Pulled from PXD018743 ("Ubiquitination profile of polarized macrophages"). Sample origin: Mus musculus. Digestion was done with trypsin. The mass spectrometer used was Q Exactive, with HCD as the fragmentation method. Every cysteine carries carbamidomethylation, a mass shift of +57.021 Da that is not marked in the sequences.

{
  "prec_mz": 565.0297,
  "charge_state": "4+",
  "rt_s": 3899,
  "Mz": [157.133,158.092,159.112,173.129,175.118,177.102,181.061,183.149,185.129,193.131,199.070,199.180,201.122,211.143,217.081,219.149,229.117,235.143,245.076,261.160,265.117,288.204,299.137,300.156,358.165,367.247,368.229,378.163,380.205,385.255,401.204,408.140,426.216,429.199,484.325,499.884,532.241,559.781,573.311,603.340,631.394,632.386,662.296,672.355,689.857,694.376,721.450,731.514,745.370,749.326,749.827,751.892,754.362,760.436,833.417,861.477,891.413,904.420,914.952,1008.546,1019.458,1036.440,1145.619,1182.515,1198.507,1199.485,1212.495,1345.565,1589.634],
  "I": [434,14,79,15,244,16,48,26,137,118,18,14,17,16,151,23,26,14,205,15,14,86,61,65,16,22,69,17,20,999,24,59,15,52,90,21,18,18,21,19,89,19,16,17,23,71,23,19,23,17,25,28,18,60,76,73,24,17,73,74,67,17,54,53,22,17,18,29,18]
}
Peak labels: y1 = 175.118 | y2 = 288.204 | y3 = 385.255 | y3^2 = 193.131 | y4 = 484.325 | y5 = 631.394 | y6 = 760.436 | y7 = 861.477 | y8 = 1008.546 | y9 = 1145.619 | y9^2 = 573.311 | y10^2 = 694.376 | y11^2 = 751.892 | y12^2 = 833.417 | y13^2 = 914.952 | b2 = 185.129 | b3 = 300.156 | b4 = 429.199 | b11^2 = 749.326 | b11^3 = 499.884 | y1-17 = 158.092 | y3-18 = 367.247 | y3-17 = 368.229 | a2 = 157.133 | a4 = 401.204 | internal-PL-28 = 183.149 | internal-LD-28 = 201.122 | internal-PL = 211.143 | internal-DE-28 = 217.081 | internal-LD = 229.117 | internal-DE = 245.076 | internal-FTE = 378.163 | internal-K[+114.0429]H = 380.205 | internal-DEY = 408.140 | b11^2 iso1 = 749.827
Hits:
1) ALDEYYDK[+114.0429]HFTEFVPLR	firm
Modified residues: a diglycine remnant of ubiquitin on K8
Theoretical neutral mass: 2256.0851 Da
Mass error: +2.0 ppm
Intensity explained: 81%
Backbone bonds with an ion: 15 of 16
Taxon: Mus musculus
Precursor neutral mass: 2256.090 Da
Residues whose order the peaks leave open: A1-L2